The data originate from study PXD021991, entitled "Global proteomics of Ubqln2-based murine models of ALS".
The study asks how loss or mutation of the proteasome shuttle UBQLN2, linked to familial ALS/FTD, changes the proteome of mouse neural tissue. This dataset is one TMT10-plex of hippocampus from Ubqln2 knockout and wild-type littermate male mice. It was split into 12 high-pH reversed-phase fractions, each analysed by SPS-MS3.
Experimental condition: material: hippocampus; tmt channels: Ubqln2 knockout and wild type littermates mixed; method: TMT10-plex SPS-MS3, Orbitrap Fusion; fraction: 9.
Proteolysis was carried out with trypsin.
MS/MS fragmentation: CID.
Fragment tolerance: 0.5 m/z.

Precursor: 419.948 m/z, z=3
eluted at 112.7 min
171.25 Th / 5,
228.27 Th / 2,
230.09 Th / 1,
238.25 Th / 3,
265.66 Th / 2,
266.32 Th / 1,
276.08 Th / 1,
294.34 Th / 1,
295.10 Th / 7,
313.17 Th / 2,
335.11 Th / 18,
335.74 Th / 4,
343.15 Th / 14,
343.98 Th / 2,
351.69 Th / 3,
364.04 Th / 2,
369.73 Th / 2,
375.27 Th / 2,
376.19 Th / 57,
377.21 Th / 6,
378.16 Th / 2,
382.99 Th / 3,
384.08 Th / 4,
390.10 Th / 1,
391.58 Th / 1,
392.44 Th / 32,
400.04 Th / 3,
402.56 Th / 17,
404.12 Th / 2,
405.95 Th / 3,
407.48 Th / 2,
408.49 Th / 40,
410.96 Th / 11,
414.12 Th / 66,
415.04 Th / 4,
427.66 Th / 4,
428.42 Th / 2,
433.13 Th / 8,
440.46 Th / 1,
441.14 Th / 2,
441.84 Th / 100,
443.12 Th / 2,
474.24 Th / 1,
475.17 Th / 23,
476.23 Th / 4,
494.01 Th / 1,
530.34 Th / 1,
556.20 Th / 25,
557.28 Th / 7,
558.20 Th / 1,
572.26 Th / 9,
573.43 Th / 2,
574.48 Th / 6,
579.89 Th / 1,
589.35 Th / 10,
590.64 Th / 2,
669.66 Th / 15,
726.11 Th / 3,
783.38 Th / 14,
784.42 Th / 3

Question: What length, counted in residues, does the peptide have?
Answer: The peptide has 7 residues.

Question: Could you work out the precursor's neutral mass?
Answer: Neutral mass = 3 × (m/z − 1.00728) = 1256.822 Da.

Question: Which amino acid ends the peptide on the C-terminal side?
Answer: K, lysine.

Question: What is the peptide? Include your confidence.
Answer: [TMT6plex]-LVNLNVK[TMT6plex]
P(correct): 0.90
Alternative assignments: [TMT6plex]-IVNLNVK[TMT6plex] (confidence 0.10)

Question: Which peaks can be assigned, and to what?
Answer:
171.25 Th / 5 unassigned,
228.27 Th / 2 unassigned,
230.09 Th / 1 unassigned,
238.25 Th / 3 y2^2,
265.66 Th / 2 unassigned,
266.32 Th / 1 unassigned,
276.08 Th / 1 unassigned,
294.34 Th / 1 unassigned,
295.10 Th / 7 y3^2,
313.17 Th / 2 unassigned,
335.11 Th / 18 b4^2,
335.74 Th / 4 unassigned,
343.15 Th / 14 b1,
343.98 Th / 2 unassigned,
351.69 Th / 3 y4^2,
364.04 Th / 2 unassigned,
369.73 Th / 2 unassigned,
375.27 Th / 2 unassigned,
376.19 Th / 57 y1,
377.21 Th / 6 y1+i,
378.16 Th / 2 unassigned,
382.99 Th / 3 unassigned,
384.08 Th / 4 unassigned,
390.10 Th / 1 unassigned,
391.58 Th / 1 unassigned,
392.44 Th / 32 b5^2,
400.04 Th / 3 unassigned,
402.56 Th / 17 unassigned,
404.12 Th / 2 unassigned,
405.95 Th / 3 unassigned,
407.48 Th / 2 unassigned,
408.49 Th / 40 y5^2,
410.96 Th / 11 unassigned,
414.12 Th / 66 unassigned,
415.04 Th / 4 unassigned,
427.66 Th / 4 unassigned,
428.42 Th / 2 unassigned,
433.13 Th / 8 unassigned,
440.46 Th / 1 unassigned,
441.14 Th / 2 unassigned,
441.84 Th / 100 b6^2,
443.12 Th / 2 unassigned,
474.24 Th / 1 unassigned,
475.17 Th / 23 y2,
476.23 Th / 4 y2+i,
494.01 Th / 1 unassigned,
530.34 Th / 1 unassigned,
556.20 Th / 25 b3,
557.28 Th / 7 b3+i,
558.20 Th / 1 unassigned,
572.26 Th / 9 y3-NH3,
573.43 Th / 2 y3-NH3+i,
574.48 Th / 6 unassigned,
579.89 Th / 1 unassigned,
589.35 Th / 10 y3,
590.64 Th / 2 unassigned,
669.66 Th / 15 unassigned,
726.11 Th / 3 unassigned,
783.38 Th / 14 b5,
784.42 Th / 3 b5+i

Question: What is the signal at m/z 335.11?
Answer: The peak at m/z 335.11 is assigned to b4^2, which represents the first 4 residues (LVNL), charge 2+.

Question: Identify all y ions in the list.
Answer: y1, y2, y3, y4 and y5.

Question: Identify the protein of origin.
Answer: Polypyrimidine tract-binding protein 2 (PTBP2, Q9UKA9, Homo sapiens), residues 257 to 263 (other genes whose proteins hold it: 2).

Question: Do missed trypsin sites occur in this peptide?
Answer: Zero.